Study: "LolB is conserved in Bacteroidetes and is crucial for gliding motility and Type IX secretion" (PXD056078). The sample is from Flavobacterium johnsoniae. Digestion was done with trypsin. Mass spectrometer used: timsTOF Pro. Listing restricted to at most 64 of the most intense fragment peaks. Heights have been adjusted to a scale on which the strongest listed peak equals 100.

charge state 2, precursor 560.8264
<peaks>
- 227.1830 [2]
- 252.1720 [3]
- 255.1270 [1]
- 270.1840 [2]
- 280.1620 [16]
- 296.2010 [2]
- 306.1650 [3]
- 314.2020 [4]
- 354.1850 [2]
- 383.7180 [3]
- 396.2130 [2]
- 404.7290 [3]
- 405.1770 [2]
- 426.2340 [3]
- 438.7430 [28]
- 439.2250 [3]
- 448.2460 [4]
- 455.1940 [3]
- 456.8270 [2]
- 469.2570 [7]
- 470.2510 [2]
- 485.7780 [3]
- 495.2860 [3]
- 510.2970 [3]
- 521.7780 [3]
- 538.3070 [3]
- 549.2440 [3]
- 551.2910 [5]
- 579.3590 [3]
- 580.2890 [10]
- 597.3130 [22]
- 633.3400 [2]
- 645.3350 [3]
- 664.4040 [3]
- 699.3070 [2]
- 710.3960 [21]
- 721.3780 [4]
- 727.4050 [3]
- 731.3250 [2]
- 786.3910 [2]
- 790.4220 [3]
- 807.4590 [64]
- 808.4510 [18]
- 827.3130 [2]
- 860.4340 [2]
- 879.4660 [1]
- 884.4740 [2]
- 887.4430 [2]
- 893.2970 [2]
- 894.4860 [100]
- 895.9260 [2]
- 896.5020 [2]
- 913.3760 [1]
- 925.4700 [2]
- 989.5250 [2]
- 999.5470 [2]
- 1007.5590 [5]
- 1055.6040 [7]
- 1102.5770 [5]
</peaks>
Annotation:
- y3, 469.2570
- y4, 597.3130
- y5, 710.3960
- y6, 807.4590
- y7, 894.4860
- y8, 1007.5590
- b3, 314.2020
- y4-NH3, 580.2890
- y6-NH3, 790.4220
- y7-H2O++, 438.7430
- y7-NH3++, 439.2250
- y8-H2O++, 495.2860
- b3-H2O, 296.2010
- SPIQ internal, 426.2340
- PIQFF internal, 633.3400
Sequence: LLSPIQFFR (firm, 99%)
Chemical formula: C55H85N13O12
Intensity explained: 66%
Observed mass: 1119.638 Da